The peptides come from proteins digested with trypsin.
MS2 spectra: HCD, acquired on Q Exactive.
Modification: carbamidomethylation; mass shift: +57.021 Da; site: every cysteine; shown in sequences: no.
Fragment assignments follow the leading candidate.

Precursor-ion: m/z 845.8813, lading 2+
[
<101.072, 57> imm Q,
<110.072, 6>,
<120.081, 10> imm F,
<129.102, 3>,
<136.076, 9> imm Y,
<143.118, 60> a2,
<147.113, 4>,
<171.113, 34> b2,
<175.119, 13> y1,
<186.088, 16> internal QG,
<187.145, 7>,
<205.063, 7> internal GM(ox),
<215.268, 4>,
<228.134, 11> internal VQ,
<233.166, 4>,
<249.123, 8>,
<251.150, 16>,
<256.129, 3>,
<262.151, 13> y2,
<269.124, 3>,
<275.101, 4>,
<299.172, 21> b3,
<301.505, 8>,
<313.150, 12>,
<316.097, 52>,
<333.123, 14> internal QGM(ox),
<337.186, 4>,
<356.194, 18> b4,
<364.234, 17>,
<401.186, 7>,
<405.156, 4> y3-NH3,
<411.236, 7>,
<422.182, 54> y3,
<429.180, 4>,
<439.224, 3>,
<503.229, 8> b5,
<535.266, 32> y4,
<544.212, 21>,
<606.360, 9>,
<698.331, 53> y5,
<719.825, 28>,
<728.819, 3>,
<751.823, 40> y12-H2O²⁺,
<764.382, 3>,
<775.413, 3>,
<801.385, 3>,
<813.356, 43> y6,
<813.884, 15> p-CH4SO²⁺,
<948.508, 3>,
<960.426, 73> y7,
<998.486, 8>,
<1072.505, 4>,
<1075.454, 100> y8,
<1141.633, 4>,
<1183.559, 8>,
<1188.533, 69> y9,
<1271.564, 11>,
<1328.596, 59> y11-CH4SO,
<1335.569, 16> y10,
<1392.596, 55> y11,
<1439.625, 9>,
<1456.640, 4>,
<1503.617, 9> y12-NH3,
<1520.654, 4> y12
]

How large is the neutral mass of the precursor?
1689.748 Da = 2 × (m/z − 1.00728).

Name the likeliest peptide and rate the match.
- AVQGM(ox)LDFDYICSR (0.99)

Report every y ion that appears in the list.
y1, y2, y3, y4, y5, y6, y7, y8, y9, y10, y11 and y12.